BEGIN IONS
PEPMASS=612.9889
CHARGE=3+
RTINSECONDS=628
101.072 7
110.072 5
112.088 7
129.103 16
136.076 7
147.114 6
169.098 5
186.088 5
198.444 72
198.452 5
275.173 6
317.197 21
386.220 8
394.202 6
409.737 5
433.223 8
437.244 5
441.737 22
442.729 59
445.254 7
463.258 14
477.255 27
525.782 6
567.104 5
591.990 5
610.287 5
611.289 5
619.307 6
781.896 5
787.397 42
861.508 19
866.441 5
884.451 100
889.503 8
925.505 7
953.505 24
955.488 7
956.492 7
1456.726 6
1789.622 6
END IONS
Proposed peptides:
  RKPPAM(+15.99)GQAPPATNEQK 0.90
Molecular formula: C77H129N25O25S | Theoretical neutral mass: 1835.9312 Da | Share of listed intensity explained: 67% | Bonds covered: 6 of 16 | Source protein: Serine/threonine-protein kinase tousled-like 2 (TLK2, Q86UE8) | Location: 345-361 | Residues whose order the peaks leave open: R1-Q8, P11-A12, T13-E15
Explained peaks:
  101.072 immonium Q
  112.088 immonium R-NH3
  129.103 y1-H2O
  147.114 y1
  169.098 int PA
  186.088 int GQ
  275.173 y2
  394.202 y7++
  433.223 b8-NH3++
  441.737 b8++
  442.729 y8++
  477.255 b9++
  525.782 b10++
  610.287 int PPATNE
  619.307 y5
  781.896 b15++
  787.397 y7
  866.441 y8-H2O
  884.451 y8
  889.503 b9-CH4SO
  925.505 a9
  953.505 b9
  955.488 y9
  956.492 y9 isotope

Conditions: The sample was obtained from Homo sapiens. Recorded for this sample: strain: HEK293; material: cells; fraction: 11. For digestion, trypsin was used. Ion dissociation was performed by HCD.